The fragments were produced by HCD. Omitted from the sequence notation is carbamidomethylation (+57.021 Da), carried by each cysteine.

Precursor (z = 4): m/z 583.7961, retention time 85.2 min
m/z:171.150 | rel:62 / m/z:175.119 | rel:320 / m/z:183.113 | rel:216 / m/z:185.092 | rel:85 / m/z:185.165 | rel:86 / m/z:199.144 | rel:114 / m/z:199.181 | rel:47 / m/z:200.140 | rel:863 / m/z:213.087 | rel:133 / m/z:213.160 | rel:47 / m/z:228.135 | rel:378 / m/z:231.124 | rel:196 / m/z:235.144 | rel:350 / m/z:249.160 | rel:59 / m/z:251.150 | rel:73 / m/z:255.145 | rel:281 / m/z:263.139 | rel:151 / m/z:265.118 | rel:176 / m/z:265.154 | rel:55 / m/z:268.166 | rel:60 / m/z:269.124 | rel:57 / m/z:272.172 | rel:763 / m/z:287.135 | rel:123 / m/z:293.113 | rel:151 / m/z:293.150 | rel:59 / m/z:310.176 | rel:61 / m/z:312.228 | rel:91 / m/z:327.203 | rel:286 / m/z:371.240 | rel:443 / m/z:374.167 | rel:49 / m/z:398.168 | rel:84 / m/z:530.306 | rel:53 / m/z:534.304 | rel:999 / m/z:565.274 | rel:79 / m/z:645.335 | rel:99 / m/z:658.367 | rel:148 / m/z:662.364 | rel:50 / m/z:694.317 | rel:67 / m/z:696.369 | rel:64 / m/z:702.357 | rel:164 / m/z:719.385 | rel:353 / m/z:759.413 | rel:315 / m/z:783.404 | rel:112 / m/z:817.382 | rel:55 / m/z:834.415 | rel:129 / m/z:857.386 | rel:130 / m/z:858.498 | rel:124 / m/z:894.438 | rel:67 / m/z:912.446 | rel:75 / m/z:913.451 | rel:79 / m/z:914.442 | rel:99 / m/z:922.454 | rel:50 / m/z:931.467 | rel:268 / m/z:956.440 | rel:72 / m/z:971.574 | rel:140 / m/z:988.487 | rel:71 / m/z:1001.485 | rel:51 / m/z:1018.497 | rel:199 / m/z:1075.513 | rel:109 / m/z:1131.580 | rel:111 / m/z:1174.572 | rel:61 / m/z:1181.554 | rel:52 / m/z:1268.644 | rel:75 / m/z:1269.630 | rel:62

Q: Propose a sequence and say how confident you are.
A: NLVYETTDKHLSPDGQYVPR
Probability correct: 0.99

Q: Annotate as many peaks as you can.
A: 175.119 -> y1 | 185.092 -> int SP | 185.165 -> int LV-CO | 200.140 -> a2 | 213.087 -> int PD | 213.160 -> int LV | 228.135 -> b2 | 235.144 -> int VY-CO | 251.150 -> int HL | 255.145 -> y2-NH3 | 263.139 -> int VY | 265.118 -> int YE-CO | 272.172 -> y2 | 293.113 -> int YE | 310.176 -> b3-NH3 | 327.203 -> b3 | 371.240 -> y3 | 398.168 -> int PDGQ | 534.304 -> y4 | 645.335 -> y5-NH3 | 662.364 -> y5 | 719.385 -> y6 | 817.382 -> y7-NH3 | 834.415 -> y7 | 913.451 -> y8-H2O | 914.442 -> y8-NH3 | 931.467 -> y8 | 1018.497 -> y9 | 1131.580 -> y10 | 1268.644 -> y11

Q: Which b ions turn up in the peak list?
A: b2 and b3.

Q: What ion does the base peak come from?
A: The ion at m/z 534.304 is y4, corresponding to the last 4 residues (YVPR), charge 1+.